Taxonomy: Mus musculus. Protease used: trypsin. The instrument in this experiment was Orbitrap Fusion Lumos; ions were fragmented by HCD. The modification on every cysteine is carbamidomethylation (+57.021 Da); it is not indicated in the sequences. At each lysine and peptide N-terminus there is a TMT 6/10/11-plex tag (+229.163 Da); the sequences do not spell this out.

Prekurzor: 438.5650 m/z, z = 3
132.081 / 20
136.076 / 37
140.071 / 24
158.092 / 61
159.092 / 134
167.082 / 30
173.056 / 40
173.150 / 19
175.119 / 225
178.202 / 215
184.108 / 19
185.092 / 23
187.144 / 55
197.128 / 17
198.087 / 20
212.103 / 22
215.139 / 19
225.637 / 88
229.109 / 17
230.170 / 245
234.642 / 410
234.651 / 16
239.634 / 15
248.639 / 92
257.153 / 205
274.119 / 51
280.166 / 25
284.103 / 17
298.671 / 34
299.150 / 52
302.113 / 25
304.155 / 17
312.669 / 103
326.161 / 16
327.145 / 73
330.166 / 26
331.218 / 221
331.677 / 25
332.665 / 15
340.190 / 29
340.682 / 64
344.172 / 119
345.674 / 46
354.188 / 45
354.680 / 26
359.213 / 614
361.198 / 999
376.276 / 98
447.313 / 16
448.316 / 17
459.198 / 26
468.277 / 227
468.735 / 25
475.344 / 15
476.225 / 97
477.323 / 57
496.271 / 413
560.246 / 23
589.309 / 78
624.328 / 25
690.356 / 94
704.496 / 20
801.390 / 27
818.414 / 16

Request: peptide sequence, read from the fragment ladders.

Taking the precursor at m/z 438.5650 with its charge of 3+, we get a neutral mass of 1312.673 Da.

Start at 19.018 (water plus a proton) and follow the y series from the C-terminus:
y1 175.119: +156.101 = R
y2 361.198: +186.079 = W
y3 476.225: +115.027 = D
y4 589.309: +113.084 = L/I
y5 690.356: +101.047 = T
y6 818.414: +128.058 = Q
Between the last y ion and the whole peptide (MH+): 495.27 = a gap that could be E + H, after taking off the terminal +229.16

The b ladder begins at 1.007 (a proton) and is read from the N-terminus:
b1 359.213: +358.206 = E with the terminal +229.16
b2 496.271: +137.058 = H
b3 624.328: +128.057 = Q

Peptide match EHQTLDWR; calc. mass 1312.673 Da. The mass differences alone cannot distinguish L from I.

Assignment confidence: near certain
Explained peaks:
mz,ion
175.119,y(1)
361.198,y(2)
476.225,y(3)
589.309,y(4)
690.356,y(5)
818.414,y(6)
359.213,b(1)
496.271,b(2)
248.639,b(2)(2+)
624.328,b(3)
312.669,b(3)(2+)
158.092,y(1)-NH3
344.172,y(2)-NH3
459.198,y(3)-NH3
801.390,y(6)-NH3
239.634,b(2)-H2O(2+)
304.155,b(3)-NH3(2+)
354.188,b(4)-H2O(2+)
354.680,b(4)-NH3(2+)
468.735,b(6)-NH3(2+)
331.218,a(1)
468.277,a(2)
187.144,int TL-CO
197.128,int TL-H2O
215.139,int TL
274.119,int DW-CO
302.113,int DW
330.166,int TLD
159.092,imm. W
230.170,whole tag